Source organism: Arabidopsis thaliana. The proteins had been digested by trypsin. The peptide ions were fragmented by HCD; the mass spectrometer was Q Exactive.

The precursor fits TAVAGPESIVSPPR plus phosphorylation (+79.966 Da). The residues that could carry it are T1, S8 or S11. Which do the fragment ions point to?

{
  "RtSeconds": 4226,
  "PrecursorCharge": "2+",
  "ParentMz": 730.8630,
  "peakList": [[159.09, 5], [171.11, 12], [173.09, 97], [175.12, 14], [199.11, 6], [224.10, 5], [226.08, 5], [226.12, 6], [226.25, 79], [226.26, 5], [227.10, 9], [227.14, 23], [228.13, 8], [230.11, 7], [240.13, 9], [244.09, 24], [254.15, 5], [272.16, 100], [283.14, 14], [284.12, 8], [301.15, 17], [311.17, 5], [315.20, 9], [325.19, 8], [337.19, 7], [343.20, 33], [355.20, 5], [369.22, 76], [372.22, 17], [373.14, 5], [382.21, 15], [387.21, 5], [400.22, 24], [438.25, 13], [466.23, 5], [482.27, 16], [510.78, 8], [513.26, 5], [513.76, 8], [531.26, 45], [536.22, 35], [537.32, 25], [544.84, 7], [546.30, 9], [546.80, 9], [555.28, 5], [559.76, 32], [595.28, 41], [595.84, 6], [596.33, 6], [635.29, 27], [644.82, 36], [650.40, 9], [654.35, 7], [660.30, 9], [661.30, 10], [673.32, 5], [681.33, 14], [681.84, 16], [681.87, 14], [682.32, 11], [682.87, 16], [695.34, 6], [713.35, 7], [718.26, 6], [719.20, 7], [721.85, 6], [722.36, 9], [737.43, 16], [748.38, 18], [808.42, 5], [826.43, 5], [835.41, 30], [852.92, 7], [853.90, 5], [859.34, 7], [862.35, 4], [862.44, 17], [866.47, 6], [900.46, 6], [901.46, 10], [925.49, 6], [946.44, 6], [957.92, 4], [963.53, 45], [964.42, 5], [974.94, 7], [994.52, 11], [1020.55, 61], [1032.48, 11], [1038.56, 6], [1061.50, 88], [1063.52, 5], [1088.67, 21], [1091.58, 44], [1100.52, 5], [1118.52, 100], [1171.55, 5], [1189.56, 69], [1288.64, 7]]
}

Putting the modification on S11 matches y4 at 536.22, y5 at 635.29 and y6 at 748.38; putting it on S8 does not. Supporting ion data: b2 at 173.09, b3 at 272.16 and y10 at 1118.52. Fit: S11, not T1. The modification lies on S11, hence TAVAGPESIVS[+79.9663]PPR.

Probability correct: 0.99
What each peak is:
mz,ion
175.12,y1
369.22,y3
536.22,y4
635.29,y5
748.38,y6
835.41,y7
1061.50,y9
531.26,y9^2
1118.52,y10
559.76,y10^2
595.28,y11^2
1288.64,y12
644.82,y12^2
173.09,b2
272.16,b3
343.20,b4
400.22,b5
713.35,b8
826.43,b9
925.49,b10
438.25,y4-98
537.32,y5-98
650.40,y6-98
737.43,y7-98
866.47,y8-98
946.44,y8-18
963.53,y9-98
482.27,y9-98^2
1020.55,y10-98
1100.52,y10-18
510.78,y10-98^2
546.30,y11-98^2
254.15,b3-18
325.19,b4-18
382.21,b5-18
695.34,b8-18
808.42,b9-18
994.52,b11-98
1091.58,b12-98
1171.55,b12-18
315.20,a4
372.22,a5
681.87,precursor-98^2
171.11,internal AV
199.11,internal PE-28
226.12,internal AGP
227.10,internal PE
228.13,internal VAG
284.12,internal GPE
546.80,y11-98^2 13C